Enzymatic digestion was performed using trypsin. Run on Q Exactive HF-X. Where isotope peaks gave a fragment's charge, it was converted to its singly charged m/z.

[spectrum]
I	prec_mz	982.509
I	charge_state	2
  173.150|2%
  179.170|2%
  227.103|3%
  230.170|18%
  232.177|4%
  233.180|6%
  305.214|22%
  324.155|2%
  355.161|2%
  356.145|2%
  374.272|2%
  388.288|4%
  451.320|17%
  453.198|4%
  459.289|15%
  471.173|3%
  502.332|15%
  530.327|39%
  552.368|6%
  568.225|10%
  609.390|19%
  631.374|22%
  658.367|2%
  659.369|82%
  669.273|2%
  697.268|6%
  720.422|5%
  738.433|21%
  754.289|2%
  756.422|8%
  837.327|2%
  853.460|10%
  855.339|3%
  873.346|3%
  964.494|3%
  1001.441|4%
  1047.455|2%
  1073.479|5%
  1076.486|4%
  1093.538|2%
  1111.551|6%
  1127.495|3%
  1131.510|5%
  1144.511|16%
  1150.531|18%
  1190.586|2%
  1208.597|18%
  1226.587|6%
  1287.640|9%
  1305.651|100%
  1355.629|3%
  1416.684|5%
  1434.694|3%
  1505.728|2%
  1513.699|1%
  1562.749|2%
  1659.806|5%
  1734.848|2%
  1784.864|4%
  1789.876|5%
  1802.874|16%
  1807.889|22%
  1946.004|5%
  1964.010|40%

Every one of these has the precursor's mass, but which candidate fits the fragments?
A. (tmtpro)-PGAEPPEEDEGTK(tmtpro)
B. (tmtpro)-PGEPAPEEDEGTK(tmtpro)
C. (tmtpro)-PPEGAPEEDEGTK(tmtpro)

A. The matched b and y ions number 17 for A, 14 for B and 12 for C.

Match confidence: 99%
Ions assigned: y1 at 451.320, y2 at 552.368, y3 at 609.390, y4 at 738.433, y8 at 1208.597, y9 at 1305.651, y10 at 1434.694, y11 at 1505.728, y12 at 1562.749, b2 at 459.289, b3 at 530.327, b4 at 659.369, b5 at 756.422, b8 at 1111.551, b9 at 1226.587, b10 at 1355.629, b12 at 1513.699, y4-H2O at 720.422, y8-H2O at 1190.586, y9-H2O at 1287.640, y10-H2O at 1416.684, a1 at 374.272, a3 at 502.332, a4 at 631.374, precursor at 1964.010, EP internal at 227.103, EPP internal at 324.155, GAEP internal at 355.161, PEE internal at 356.145, EPPE internal at 453.198, PEED internal at 471.173, PPEED internal at 568.225, PPEEDE internal at 697.268, whole tag at 305.214